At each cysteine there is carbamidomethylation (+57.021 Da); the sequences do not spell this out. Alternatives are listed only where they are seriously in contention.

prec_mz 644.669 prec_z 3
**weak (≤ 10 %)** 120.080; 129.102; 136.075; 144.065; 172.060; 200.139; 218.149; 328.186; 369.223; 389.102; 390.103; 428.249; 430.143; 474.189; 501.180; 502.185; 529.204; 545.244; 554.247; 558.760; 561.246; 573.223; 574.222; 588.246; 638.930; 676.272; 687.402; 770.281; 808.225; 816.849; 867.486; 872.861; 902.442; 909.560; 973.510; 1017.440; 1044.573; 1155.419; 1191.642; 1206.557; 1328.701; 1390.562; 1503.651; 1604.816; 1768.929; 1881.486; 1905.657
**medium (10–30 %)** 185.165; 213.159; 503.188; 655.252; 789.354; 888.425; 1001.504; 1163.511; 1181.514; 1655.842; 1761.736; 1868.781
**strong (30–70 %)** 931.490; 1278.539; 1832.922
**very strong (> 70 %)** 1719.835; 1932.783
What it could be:
* VLDFEHFLPM[Oxidation]LQT[Formyl]VAK (confidence 0.85)
Modified residues: oxidation on M10 and formylation on T13; Chemical formula: C90H138N20O25S; Monoisotopic mass: 1930.9863 Da; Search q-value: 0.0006; Taxon: Mus musculus; Observed mass: 1930.985 Da; Order taken from the database: F4-E5, P9-M10, L11-V14, A15-K16
Peak assignments:
120.080 imm(F)
129.102 y1-H2O
185.165 a2
200.139 y2-H2O
213.159 b2
218.149 y2
328.186 b3
428.249 y4-H2O
529.204 internal DFEH
561.246 internal FEHF
687.402 y6
888.425 b7
931.490 y8
973.510 a8
1001.504 b8
1044.573 y9
1191.642 y10
1328.701 y11
1604.816 y13
1655.842 y14-CH4SO
1719.835 y14
1768.929 y15-CH4SO
1832.922 y15

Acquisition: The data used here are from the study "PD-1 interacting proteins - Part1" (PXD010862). organism=Mus musculus. The sample: material: CD4+ effector T cells; extract: Strep-Tactin affinity purification of PD-1 complexes. Digestion was done with trypsin. The data come from Orbitrap Fusion Lumos. Note that fragments of known charge are reported as if singly charged.